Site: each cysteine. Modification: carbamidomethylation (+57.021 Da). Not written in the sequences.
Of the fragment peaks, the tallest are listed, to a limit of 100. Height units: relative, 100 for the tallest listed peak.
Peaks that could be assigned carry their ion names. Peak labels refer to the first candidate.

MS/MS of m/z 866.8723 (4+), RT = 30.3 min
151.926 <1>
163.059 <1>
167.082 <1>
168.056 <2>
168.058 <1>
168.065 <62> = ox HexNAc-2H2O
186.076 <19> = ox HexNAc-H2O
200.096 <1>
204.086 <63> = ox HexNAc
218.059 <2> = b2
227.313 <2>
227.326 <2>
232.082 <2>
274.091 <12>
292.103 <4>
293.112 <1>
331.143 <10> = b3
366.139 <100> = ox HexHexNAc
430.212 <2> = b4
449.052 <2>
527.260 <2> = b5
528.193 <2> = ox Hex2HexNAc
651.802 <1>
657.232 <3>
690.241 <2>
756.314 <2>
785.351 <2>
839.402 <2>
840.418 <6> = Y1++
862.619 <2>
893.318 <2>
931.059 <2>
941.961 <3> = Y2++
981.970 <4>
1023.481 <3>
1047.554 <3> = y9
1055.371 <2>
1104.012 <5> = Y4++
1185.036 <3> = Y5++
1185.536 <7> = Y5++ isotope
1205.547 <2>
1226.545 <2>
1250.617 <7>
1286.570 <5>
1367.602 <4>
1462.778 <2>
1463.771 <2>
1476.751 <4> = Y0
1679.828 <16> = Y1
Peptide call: CGLVPVLAENYNK plus an N-glycan near 1988 Da; its composition is open
Match confidence: 90%

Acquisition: Conditions of this sample: material: plasma. Cleaved with trypsin. Note that fragmentation was by HCD.